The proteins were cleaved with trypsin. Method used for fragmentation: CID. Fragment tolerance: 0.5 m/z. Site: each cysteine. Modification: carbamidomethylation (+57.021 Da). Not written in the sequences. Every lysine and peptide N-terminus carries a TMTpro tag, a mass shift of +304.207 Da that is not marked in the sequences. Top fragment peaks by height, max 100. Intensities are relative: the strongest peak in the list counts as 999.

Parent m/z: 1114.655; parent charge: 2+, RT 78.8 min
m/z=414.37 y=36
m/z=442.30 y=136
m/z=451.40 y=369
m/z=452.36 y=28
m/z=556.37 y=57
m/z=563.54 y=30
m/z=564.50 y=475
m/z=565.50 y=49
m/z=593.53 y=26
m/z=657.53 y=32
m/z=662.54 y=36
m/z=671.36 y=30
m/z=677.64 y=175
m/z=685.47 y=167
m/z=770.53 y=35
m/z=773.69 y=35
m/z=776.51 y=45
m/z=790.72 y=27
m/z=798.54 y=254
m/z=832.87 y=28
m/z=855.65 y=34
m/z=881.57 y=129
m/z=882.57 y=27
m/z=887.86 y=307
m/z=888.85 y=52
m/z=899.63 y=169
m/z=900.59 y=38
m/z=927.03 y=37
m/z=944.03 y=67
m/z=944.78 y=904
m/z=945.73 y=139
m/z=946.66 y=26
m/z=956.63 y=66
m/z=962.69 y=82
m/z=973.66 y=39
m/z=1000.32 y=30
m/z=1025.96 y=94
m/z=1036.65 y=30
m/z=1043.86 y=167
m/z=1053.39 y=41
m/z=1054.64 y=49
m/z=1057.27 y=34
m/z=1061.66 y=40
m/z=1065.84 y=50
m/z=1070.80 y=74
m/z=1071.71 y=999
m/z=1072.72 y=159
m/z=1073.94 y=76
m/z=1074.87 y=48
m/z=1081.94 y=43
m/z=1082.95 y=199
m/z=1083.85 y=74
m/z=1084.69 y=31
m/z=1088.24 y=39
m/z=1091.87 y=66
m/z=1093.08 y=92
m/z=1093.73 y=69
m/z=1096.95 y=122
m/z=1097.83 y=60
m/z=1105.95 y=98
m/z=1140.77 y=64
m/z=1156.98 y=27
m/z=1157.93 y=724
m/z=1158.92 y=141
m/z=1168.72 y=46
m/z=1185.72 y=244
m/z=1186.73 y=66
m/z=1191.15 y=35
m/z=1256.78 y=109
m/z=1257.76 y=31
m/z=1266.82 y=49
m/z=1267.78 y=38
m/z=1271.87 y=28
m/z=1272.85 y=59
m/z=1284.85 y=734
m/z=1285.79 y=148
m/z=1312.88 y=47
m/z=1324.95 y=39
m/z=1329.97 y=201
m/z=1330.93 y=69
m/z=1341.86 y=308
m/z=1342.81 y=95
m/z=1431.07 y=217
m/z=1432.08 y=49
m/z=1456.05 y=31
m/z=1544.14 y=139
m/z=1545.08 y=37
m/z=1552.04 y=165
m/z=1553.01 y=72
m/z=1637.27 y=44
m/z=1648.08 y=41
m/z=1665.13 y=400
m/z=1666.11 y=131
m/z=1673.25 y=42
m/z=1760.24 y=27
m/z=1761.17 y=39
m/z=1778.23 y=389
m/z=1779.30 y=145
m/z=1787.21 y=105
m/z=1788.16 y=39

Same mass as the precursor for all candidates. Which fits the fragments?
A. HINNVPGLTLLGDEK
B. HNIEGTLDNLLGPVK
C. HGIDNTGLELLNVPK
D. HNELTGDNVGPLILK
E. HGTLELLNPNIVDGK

Best fit: D
Compare the matched b and y ions: 6 for A, 11 for B, 6 for C, 31 for D and 4 for E.

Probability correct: 99%
Fragment annotation: 414.37 -> a1 | 442.30 -> b1 | 451.40 -> y1 | 452.36 -> y1 iso1 | 556.37 -> b2 | 564.50 -> y2 | 565.50 -> y2 iso1 | 657.53 -> a3 | 677.64 -> y3 | 685.47 -> b3 | 770.53 -> a4 | 773.69 -> y4-NH3 | 790.72 -> y4 | 798.54 -> b4 | 881.57 -> b5-H2O | 887.86 -> y5 | 888.85 -> y5 iso1 | 899.63 -> b5 | 900.59 -> b5 iso1 | 944.78 -> y6 | 945.73 -> y6 iso1 | 956.63 -> b6 | 1043.86 -> y7 | 1054.64 -> b7-NH3 | 1071.71 -> b7 | 1072.72 -> b7 iso1 | 1105.95 -> parent-H2O²⁺ | 1157.93 -> y8 | 1158.92 -> y8 iso1 | 1168.72 -> b8-NH3 | 1185.72 -> b8 | 1186.73 -> b8 iso1 | 1256.78 -> a9 | 1266.82 -> b9-H2O | 1272.85 -> y9 | 1284.85 -> b9 | 1285.79 -> b9 iso1 | 1312.88 -> y10-NH3 | 1329.97 -> y10 | 1330.93 -> y10 iso1 | 1341.86 -> b10 | 1342.81 -> b10 iso1 | 1431.07 -> y11 | 1432.08 -> y11 iso1 | 1544.14 -> y12 | 1545.08 -> y12 iso1 | 1552.04 -> b12 | 1553.01 -> b12 iso1 | 1648.08 -> b13-NH3 | 1665.13 -> b13 | 1666.11 -> b13 iso1 | 1673.25 -> y13 | 1761.17 -> b14-NH3 | 1778.23 -> b14 | 1779.30 -> b14 iso1 | 1787.21 -> y14 | 1788.16 -> y14 iso1